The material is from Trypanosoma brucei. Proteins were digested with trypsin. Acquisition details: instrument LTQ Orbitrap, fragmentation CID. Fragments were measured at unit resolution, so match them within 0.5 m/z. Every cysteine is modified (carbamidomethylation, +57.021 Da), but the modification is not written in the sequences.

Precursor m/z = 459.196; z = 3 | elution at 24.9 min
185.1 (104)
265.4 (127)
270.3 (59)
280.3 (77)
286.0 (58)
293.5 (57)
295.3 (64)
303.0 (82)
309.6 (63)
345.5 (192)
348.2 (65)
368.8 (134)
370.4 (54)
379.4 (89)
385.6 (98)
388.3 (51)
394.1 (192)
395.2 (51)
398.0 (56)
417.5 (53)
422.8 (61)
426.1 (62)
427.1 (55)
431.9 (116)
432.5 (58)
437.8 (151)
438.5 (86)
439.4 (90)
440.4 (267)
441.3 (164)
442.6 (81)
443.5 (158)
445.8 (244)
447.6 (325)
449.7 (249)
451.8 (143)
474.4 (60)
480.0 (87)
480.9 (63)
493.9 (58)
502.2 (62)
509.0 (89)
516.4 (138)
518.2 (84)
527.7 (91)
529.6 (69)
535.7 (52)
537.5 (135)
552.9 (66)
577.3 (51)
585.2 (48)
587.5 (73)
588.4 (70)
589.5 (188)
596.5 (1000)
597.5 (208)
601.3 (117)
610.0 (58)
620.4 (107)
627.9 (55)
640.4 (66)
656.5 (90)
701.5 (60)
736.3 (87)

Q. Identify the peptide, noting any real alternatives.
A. HDVQCM(ox)DEGLR
Confidence in the match: 95%
Also possible: none found

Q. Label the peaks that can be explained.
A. 295.3 -> y5^2+, 368.8 -> y6^2+, 394.1 -> b6^2+, 451.8 -> b7^2+, 474.4 -> y4, 516.4 -> b8^2+, 589.5 -> y5, 601.3 -> b10^2+, 640.4 -> b5, 736.3 -> y6